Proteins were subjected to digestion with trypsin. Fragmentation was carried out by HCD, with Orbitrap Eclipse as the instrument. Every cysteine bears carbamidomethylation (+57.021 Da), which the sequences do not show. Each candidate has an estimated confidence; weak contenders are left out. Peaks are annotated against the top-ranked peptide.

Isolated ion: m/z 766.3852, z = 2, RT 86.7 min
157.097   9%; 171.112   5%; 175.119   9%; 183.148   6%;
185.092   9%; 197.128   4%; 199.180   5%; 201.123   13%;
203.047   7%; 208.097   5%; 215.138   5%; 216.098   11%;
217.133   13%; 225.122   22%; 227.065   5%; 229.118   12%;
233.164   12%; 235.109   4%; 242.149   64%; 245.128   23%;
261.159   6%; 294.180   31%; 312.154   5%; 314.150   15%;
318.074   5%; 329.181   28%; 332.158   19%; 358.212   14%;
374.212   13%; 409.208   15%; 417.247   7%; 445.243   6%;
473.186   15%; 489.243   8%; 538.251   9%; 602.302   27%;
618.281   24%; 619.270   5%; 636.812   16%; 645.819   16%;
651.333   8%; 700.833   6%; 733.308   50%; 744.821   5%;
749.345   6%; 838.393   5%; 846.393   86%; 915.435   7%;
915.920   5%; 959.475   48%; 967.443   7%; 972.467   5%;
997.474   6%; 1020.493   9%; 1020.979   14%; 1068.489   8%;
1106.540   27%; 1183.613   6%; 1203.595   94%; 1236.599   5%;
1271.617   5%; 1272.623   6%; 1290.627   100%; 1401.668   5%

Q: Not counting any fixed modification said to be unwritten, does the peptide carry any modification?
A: None.

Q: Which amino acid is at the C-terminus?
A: Residue: arginine (R).

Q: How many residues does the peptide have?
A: 13 residues in total.

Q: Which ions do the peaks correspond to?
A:
  157.097 int. SP-CO
  175.119 y1
  185.092 int. SP
  201.123 int. LD-CO
  216.098 int. QS
  217.133 int. PF-CO
  225.122 b2-NH3
  229.118 int. LD
  233.164 int. FI-CO
  242.149 b2
  245.128 int. PF
  261.159 int. FI
  312.154 b3-NH3
  314.150 int. SPF-H2O
  329.181 b3
  332.158 int. SPF
  358.212 int. PFI
  374.212 y3
  409.208 b4-NH3
  445.243 int. SPFI
  473.186 int. LDED
  489.243 y4
  602.302 y10(2+)
  618.281 y5
  636.812 y11-H2O(2+)
  645.819 y11(2+)
  733.308 y6
  846.393 y7
  959.475 y8
  1106.540 y9
  1203.595 y10
  1272.623 y11-H2O
  1290.627 y11
  1401.668 y12-NH3

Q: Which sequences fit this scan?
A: LQSPFILDEDQAR
Chance of being right: 99%

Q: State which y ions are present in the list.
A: y1, y3, y4, y5, y6, y7, y8, y9, y10 and y11.

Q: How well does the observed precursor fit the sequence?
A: theoretical_mz=766.3912; error=-7.8 ppm.

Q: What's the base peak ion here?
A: The m/z 1290.627 peak is y11, meaning the last 11 residues (SPFILDEDQAR), charge 1+.